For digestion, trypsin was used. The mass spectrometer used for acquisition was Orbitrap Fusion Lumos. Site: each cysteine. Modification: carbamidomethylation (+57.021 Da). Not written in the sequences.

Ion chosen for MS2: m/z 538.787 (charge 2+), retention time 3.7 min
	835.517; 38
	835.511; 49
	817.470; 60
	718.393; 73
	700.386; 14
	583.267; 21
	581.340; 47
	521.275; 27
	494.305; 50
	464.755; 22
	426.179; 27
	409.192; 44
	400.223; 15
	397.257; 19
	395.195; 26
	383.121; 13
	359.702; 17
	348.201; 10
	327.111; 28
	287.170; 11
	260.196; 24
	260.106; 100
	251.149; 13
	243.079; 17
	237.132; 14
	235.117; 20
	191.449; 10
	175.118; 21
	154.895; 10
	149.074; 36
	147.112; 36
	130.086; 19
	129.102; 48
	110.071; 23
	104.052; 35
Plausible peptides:
* MQVHSPHLK 0.99
Mods: none; Elemental formula: C47H77N15O12S; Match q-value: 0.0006
Ion assignments: immonium M at 104.052, immonium H at 110.071, y(1)-H2O at 129.102, y(1)-NH3 at 130.086, y(1) at 147.112, internal-PH at 235.117, internal-VH at 237.132, b(2)-NH3 at 243.079, internal-HL at 251.149, b(2) at 260.106, y(2) at 260.196, internal-PHL at 348.201, y(6)++ at 359.702, y(3) at 397.257, b(7)++ at 409.192, y(8)-NH3++ at 464.755, y(4) at 494.305, y(5) at 581.340, b(5) at 583.267, y(6)-H2O at 700.386, y(6) at 718.393, y(7) at 817.470